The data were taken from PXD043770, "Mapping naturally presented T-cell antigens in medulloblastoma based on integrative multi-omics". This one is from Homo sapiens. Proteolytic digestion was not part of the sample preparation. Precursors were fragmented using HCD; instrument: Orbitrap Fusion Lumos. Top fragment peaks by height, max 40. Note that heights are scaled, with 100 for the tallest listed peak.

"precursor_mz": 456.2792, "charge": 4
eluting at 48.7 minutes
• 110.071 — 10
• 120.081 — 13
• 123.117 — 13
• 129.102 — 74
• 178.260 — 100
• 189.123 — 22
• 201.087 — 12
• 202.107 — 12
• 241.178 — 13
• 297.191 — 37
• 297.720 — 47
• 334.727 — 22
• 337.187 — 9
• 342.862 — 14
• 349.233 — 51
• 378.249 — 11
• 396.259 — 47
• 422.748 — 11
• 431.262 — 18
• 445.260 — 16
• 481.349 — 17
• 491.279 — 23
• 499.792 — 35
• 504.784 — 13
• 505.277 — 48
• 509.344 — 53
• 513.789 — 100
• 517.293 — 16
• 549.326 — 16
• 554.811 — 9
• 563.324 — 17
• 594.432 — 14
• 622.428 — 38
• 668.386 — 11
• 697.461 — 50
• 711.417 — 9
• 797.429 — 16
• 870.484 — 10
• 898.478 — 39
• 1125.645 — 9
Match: KTEAKAFLHVPAKVIIG
Confidence in the match: good, 90%
Chemical formula: C86H144N22O21; Monoisotopic mass: 1821.0876 Da; Mass error: +0.0 ppm; Intensity explained: 51%; Bond coverage: 5 of 16; From protein: Nidogen-1 (NID1, P14543); Position in protein: 966-982; Observed mass: 1821.088 Da; Order taken from the database: K1-L8, P11-K13, V14-I15, I16-G17
Peaks accounted for:
110.071 H immonium
120.081 F immonium
189.123 y2
297.191 internal PAK
342.862 b9³⁺
349.233 y7²⁺
396.259 internal VPAK
445.260 b8²⁺
504.784 b9-H2O²⁺
505.277 b9-NH3²⁺
509.344 internal PAKVI
513.789 b9²⁺
554.811 b10-NH3²⁺
563.324 b10²⁺
622.428 internal PAKVII
697.461 y7
711.417 b13²⁺
1125.645 b10